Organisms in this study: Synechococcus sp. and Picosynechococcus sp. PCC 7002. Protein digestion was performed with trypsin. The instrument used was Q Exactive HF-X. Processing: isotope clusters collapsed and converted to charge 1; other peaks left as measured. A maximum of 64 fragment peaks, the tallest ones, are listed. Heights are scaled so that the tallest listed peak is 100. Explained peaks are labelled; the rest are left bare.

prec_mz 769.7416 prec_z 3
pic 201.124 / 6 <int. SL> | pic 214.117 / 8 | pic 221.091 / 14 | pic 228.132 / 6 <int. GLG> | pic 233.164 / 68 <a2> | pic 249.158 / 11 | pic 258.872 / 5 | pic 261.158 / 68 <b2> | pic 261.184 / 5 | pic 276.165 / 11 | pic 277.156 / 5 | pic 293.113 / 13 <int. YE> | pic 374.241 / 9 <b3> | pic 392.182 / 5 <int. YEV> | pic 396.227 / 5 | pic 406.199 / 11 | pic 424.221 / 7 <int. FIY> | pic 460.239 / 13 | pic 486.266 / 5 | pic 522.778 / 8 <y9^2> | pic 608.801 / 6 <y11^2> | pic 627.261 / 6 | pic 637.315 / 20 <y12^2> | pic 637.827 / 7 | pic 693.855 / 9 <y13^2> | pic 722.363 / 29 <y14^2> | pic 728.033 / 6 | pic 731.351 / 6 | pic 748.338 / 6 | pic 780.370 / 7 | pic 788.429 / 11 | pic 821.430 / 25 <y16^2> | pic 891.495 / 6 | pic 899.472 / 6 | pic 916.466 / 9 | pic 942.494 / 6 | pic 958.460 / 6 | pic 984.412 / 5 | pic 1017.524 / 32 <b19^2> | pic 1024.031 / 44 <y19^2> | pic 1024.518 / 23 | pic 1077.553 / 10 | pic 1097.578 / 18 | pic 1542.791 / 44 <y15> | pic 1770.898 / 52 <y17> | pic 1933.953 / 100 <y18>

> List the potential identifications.
LFIYEVVGLGGDGRNENSLVR
Probability: 99%

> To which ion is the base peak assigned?
Identity of m/z 1933.953: y18 - the last 18 residues (YEVVGLGGDGRNENSLVR), charge 1+.

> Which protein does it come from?
Ferredoxin--NADP reductase (petH, P31973, Picosynechococcus sp.), residues 20 to 40.

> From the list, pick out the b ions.
b2, b3 and b19.

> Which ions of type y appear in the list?
y9, y11, y12, y13, y14, y15, y16, y17, y18 and y19.